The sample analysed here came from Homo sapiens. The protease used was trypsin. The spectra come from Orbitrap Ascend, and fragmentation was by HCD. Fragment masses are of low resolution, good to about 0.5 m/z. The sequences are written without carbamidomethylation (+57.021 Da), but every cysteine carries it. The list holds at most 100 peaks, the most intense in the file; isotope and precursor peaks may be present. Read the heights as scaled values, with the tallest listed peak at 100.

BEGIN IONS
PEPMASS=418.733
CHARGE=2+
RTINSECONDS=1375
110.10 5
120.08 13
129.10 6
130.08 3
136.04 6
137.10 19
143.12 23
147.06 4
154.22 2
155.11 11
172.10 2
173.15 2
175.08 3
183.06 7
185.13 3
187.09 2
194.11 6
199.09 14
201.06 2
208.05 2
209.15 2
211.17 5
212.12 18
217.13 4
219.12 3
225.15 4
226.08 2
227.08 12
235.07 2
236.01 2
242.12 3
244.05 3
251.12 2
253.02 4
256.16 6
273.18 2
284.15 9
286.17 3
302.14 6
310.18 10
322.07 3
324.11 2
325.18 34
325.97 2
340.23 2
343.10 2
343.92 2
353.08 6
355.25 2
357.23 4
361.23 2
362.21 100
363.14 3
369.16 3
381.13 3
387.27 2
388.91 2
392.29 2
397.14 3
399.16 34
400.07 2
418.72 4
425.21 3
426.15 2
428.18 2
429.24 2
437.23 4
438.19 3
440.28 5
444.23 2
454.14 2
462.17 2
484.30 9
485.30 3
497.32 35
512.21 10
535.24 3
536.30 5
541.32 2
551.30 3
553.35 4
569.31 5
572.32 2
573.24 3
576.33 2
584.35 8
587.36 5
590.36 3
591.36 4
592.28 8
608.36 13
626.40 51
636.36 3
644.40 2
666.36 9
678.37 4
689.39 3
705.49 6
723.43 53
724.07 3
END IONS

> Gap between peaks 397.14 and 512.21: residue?
The step is 115.07; aspartate (D) has residue mass 115.03 and matches it.

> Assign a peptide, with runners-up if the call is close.
LPEGDLGK(+8) [99%]

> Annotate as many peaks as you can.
[(362.21, "y7^2+"), (723.43, "y7"), (626.40, "y6"), (497.32, "y5"), (325.18, "y3"), (137.10, "y1-18"), (212.12, "y2"), (155.11, "y1"), (512.21, "b5"), (211.17, "b2"), (440.28, "y4"), (322.07, "b3-18"), (397.14, "b4")]

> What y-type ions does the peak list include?
y1, y2, y3, y4, y5, y6 and y7.